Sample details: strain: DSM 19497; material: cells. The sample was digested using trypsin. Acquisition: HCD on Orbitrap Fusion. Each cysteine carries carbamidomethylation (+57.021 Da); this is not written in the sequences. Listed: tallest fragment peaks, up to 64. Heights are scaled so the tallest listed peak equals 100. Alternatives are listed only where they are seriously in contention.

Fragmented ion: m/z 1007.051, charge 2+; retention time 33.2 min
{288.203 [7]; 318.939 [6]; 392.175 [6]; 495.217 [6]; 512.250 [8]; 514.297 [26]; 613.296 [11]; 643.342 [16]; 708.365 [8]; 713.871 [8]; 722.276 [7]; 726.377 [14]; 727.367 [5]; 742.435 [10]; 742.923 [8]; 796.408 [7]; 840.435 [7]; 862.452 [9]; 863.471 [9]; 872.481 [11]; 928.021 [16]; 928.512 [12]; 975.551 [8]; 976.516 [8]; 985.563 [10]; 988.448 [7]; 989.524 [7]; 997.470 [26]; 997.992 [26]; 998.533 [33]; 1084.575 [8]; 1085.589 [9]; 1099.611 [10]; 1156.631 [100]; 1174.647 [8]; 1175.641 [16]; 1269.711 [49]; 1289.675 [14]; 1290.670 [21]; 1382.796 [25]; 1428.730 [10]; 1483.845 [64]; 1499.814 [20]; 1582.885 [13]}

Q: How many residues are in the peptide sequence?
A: 19 residues.

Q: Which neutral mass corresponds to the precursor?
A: The expression (m/z − 1.00728) × 2 evaluates to 2012.087 Da.

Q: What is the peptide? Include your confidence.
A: SAGNTVTLIGNLTKEPELR, near certain

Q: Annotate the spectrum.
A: 1156.631 [y10] | 1483.845 [y13] | 1269.711 [y11] | 998.533 [parent-NH3^2] | 514.297 [y4] | 1382.796 [y12] | 1499.814 [b15] | 643.342 [y5] | 928.021 [y17^2] | 726.377 [b8-H2O] | 613.296 [b7-H2O] | 872.481 [y7] | 1099.611 [y9] | 742.435 [y13^2] | 985.563 [y8] | 512.250 [b6-H2O] | 288.203 [y2] | 840.435 [b9-NH3] | 727.367 [b8-NH3]

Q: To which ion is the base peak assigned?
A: For m/z 1156.631, the assignment is y10: the last 10 residues (GNLTKEPELR), charge 1+.